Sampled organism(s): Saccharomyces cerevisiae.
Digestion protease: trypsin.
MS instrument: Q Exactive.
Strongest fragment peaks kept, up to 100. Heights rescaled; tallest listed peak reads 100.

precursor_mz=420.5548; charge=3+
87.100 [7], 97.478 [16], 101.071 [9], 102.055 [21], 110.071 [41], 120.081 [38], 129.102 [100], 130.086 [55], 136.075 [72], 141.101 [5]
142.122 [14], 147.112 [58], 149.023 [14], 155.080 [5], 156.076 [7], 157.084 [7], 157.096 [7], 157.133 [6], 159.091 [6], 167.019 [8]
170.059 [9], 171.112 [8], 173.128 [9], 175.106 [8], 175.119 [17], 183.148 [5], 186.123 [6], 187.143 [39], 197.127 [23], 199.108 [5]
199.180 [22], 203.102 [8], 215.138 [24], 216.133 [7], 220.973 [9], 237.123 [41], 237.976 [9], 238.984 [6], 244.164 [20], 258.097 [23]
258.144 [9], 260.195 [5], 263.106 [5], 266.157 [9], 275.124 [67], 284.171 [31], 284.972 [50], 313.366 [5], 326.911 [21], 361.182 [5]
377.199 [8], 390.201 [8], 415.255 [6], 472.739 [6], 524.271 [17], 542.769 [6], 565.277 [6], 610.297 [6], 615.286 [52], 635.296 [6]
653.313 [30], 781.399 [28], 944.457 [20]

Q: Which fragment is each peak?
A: 147.112 [y1]; 377.199 [y3]; 524.271 [y4]; 653.313 [y5]; 781.399 [y6]; 944.457 [y7]; 472.739 [y7²⁺]; 215.138 [b2]; 129.102 [y1-H2O]; 130.086 [y1-NH3]; 258.144 [y2-H2O]; 635.296 [y5-H2O]; 565.277 [y9-NH3²⁺]; 197.127 [b2-H2O]; 187.143 [a2]; 102.055 [Imm-E]; 120.081 [Imm-F]; 136.075 [Imm-Y]

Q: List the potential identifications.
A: ITTYKEFTEK, firm

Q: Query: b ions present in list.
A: b2.

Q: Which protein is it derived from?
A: 1,4-alpha-glucan-branching enzyme (GLC3, P32775), residues 210 to 219.

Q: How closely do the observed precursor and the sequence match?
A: Theory gives m/z 420.5554; the error is then -1.5 ppm.

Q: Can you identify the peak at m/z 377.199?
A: For m/z 377.199, the assignment is y3: the last 3 residues (TEK), charge 1+.